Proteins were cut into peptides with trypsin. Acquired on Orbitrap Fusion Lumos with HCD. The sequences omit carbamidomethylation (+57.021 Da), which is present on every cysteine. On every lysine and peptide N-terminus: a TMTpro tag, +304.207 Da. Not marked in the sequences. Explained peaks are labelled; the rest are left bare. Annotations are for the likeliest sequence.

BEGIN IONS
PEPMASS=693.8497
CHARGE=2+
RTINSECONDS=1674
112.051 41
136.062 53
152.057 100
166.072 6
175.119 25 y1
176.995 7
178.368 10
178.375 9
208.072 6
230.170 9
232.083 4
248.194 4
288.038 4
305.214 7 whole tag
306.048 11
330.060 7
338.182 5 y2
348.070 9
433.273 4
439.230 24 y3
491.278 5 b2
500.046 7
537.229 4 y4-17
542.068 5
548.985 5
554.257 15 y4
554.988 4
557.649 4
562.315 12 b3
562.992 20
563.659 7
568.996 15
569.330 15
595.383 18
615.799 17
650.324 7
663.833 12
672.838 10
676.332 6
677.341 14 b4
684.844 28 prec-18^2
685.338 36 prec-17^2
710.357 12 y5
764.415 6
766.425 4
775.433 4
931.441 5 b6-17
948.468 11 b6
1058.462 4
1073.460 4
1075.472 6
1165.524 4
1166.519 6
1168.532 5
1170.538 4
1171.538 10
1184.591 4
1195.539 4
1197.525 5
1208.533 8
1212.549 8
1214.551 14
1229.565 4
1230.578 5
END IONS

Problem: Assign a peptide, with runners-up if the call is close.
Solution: GEADRDTYR (prob. 99%)